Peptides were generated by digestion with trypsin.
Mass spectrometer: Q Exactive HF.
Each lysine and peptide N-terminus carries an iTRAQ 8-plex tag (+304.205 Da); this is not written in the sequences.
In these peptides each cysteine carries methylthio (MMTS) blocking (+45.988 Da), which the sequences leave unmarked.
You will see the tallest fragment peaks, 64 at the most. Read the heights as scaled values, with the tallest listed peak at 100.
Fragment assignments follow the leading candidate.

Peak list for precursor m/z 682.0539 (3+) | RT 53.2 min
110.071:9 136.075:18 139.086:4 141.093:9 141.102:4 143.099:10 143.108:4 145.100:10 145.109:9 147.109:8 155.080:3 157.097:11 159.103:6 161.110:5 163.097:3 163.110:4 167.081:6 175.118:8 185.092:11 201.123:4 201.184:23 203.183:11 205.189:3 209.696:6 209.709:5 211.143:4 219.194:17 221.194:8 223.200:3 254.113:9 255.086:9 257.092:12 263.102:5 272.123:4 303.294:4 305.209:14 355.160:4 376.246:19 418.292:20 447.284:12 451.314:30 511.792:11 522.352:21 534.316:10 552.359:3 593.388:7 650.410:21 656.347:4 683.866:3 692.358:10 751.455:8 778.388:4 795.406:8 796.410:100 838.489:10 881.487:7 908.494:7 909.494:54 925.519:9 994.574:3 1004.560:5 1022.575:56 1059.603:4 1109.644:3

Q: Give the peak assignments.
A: y1 +K at 451.31 | y2 +A at 522.35 | y3 +A at 593.39 | y4 +G at 650.41 | y5 +T at 751.46 | y6 +S at 838.49 | y7 +S at 925.52 | y8^2+ +P at 511.79 | b1 +A at 376.25 | b2 +A at 447.28 | b3 +S at 534.32 | b5 +FN(+0.98) at 796.41 | b6 +I at 909.49 | b7 +I at 1022.58 | y7-NH3 at 908.49 | b7-H2O at 1004.56 | a7 at 994.57 | internal-PS-CO at 157.10 | internal-PS-H2O at 167.08 | internal-PS at 185.09 | internal-IP at 211.14 | internal-PSS-H2O at 254.11 | internal-FN(+0.98) at 263.10 | internal-PSS at 272.12 | cleaved tag at 305.21

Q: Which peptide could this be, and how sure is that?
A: AASFN(+0.98)IIPSSTGAAK
Est. probability: 0.98

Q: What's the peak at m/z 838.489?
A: That peak, m/z 838.489, is y6: the last 6 residues (STGAAK), charge 1+.